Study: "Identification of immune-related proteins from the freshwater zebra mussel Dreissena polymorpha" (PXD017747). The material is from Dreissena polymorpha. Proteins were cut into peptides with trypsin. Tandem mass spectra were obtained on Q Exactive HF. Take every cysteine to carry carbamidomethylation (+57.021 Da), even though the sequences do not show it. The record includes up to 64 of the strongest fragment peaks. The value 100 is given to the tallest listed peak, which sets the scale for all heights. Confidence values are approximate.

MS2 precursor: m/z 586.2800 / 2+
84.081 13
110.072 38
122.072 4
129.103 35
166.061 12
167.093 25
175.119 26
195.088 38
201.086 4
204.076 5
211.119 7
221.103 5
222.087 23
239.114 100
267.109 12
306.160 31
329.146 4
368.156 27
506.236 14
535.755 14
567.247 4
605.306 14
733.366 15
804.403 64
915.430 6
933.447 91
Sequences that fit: {"THEAQVAEMR": "99%"}
Modifications: none
Intensity explained: 76%
Bond coverage: 8 of 9
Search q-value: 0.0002
Residues whose order the peaks leave open: A7-E8
Annotation: [(110.072, "immonium H"), (175.119, "y1"), (201.086, "EA internal"), (211.119, "a2"), (221.103, "b2-H2O"), (239.114, "b2"), (267.109, "HE internal"), (306.160, "y2"), (329.146, "EAQ internal"), (368.156, "b3"), (506.236, "y4"), (535.755, "y9²⁺"), (567.247, "b5"), (605.306, "y5"), (733.366, "y6"), (804.403, "y7"), (915.430, "y8-H2O"), (933.447, "y8")]